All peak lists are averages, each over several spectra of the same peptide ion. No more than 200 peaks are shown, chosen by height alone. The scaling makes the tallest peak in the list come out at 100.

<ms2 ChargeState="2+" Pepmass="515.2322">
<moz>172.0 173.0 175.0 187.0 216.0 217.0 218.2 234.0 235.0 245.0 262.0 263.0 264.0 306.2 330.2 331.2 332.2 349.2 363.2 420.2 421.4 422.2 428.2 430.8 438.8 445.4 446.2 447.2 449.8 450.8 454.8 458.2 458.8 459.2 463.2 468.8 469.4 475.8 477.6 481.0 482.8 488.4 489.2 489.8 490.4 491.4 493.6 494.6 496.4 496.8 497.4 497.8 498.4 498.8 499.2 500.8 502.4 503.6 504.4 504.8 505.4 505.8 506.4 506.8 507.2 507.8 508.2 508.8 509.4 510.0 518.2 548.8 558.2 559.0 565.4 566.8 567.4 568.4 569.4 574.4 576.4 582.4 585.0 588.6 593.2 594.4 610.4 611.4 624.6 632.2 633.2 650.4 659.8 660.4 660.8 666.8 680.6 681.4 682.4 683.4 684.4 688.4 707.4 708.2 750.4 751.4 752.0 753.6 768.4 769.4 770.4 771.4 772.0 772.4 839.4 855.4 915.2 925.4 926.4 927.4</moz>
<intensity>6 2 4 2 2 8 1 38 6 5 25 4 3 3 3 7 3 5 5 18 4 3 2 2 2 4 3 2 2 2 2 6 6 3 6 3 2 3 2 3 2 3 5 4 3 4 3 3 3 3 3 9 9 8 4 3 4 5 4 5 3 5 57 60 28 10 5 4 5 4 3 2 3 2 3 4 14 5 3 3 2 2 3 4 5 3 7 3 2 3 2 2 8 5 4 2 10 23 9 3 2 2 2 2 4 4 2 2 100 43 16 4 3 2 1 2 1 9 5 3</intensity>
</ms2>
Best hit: NFSNFGGMR
Confidence in the match: very strong
Close rivals: -
Formula: C44H64N14O13S | Share of listed intensity explained: 45%
Marked peaks: 234.0 = a2 | 262.0 = b2 | 306.2 = y2 | 331.2 = b3-H2O | 349.2 = b3 | 363.2 = y3 | 420.2 = y4 | 421.4 = y4 isotope | 463.2 = b4 | 506.4 = prec-H2O++ | 567.4 = y5 | 568.4 = y5 isotope | 610.4 = b5 | 611.4 = b5 isotope | 681.4 = y6 | 682.4 = y6 isotope | 750.4 = y7-H2O | 768.4 = y7 | 769.4 = y7 isotope

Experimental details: Organism(s): Danio rerio. Ion dissociation was performed by CID. Low-resolution MS/MS; allow 0.5 m/z on fragment masses.